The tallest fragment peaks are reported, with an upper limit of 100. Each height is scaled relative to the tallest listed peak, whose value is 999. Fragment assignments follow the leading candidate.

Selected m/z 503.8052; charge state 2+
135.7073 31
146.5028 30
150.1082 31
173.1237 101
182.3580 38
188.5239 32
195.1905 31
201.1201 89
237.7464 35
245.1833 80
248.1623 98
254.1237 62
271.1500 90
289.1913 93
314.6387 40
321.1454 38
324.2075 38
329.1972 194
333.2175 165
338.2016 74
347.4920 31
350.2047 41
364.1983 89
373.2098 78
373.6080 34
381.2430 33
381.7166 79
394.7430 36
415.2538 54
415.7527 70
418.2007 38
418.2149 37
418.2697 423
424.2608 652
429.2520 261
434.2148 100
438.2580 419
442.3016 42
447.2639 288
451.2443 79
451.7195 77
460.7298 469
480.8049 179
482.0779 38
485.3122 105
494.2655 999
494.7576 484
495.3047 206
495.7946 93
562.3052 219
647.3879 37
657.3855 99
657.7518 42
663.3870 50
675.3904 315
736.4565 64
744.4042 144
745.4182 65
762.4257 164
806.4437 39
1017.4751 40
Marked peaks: 245.18 [y2]; 254.12 [b2-NH3]; 271.15 [b2]; 329.20 [b5-H2O++]; 338.20 [b5++]; 373.21 [b6-NH3++]; 381.72 [b6++]; 429.25 [b7-H2O++]; 434.21 [b3]; 438.26 [b7++]; 442.30 [int. KISL]; 562.31 [b4]; 657.39 [b5-H2O]; 675.39 [b5]; 736.46 [y6]; 744.40 [b6-H2O]; 762.43 [b6]
Top candidate: NRYKISLL, probability 0.99
Mods: none; Elemental formula: C46H79N13O12; Precursor error: -1.3 ppm; Matched intensity: 30%; Backbone bonds with an ion: 6 of 7; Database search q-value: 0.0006; Source protein: Cell cycle checkpoint protein RAD1 (RAD1, O60671); Location: 221-228; Precursor neutral mass: 1005.596 Da; Order not shown by the fragments: N1-R2

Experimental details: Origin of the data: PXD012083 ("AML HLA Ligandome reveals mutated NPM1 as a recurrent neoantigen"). The sample was obtained from Homo sapiens. Conditions of this sample: material: peripheral blood mononuclear cells; clinical group: acute myeloid leukemia; extract: HLA-bound peptides (immunoprecipitation). These are peptides measured without any protease digest. The fragments were produced by CID.